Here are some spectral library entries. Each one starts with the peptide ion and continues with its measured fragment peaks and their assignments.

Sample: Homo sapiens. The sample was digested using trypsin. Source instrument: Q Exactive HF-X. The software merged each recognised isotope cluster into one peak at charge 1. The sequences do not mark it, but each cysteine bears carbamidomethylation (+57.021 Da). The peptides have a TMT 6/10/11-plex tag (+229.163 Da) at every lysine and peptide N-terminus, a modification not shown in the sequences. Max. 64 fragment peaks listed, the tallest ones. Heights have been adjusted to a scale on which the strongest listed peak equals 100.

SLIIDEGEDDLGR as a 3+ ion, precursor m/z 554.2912
Masse 102.06, Int. 11 immonium E
Masse 110.07, Int. 3
Masse 112.09, Int. 6 immonium R-NH3
Masse 116.07, Int. 6
Masse 120.08, Int. 7
Masse 158.09, Int. 9 y1-NH3
Masse 175.12, Int. 49 y1
Masse 186.15, Int. 3
Masse 187.07, Int. 4
Masse 201.12, Int. 3
Masse 217.08, Int. 4
Masse 217.13, Int. 9
Masse 229.12, Int. 4
Masse 230.17, Int. 32 cleaved tag
Masse 232.14, Int. 7 y2
Masse 245.08, Int. 7
Masse 245.13, Int. 6
Masse 262.16, Int. 4
Masse 305.16, Int. 8
Masse 317.20, Int. 15 b1
Masse 331.22, Int. 5
Masse 345.23, Int. 23 y3
Masse 376.28, Int. 4
Masse 402.21, Int. 21
Masse 402.29, Int. 9 a2
Masse 416.79, Int. 4
Masse 419.24, Int. 15
Masse 430.29, Int. 43 b2
Masse 460.25, Int. 12 y4
Masse 515.38, Int. 8 a3
Masse 532.33, Int. 8
Masse 543.37, Int. 46 b3
Masse 575.28, Int. 11 y5
Masse 645.41, Int. 6
Masse 656.46, Int. 6 b4
Masse 747.43, Int. 9
Masse 749.43, Int. 9
Masse 758.50, Int. 25
Masse 761.35, Int. 13 y7
Masse 771.48, Int. 12 b5
Masse 860.52, Int. 4
Masse 873.52, Int. 5
Masse 904.55, Int. 100
Masse 973.59, Int. 4
Masse 1005.41, Int. 3 y9
Masse 1017.64, Int. 49
Masse 1086.68, Int. 4
Masse 1102.73, Int. 15
Masse 1130.72, Int. 49
Masse 1215.81, Int. 5
Masse 1243.81, Int. 17
Masse 1275.75, Int. 3
Masse 1331.83, Int. 5
Masse 1347.79, Int. 17
Masse 1351.81, Int. 7
Masse 1353.80, Int. 7
Masse 1432.88, Int. 6
Masse 1461.89, Int. 4
Masse 1486.90, Int. 5
Masse 1489.90, Int. 3
Masse 1504.91, Int. 54
Masse 1507.92, Int. 31
Masse 1618.01, Int. 4
Masse 1662.04, Int. 65
Confidence in the match: 99%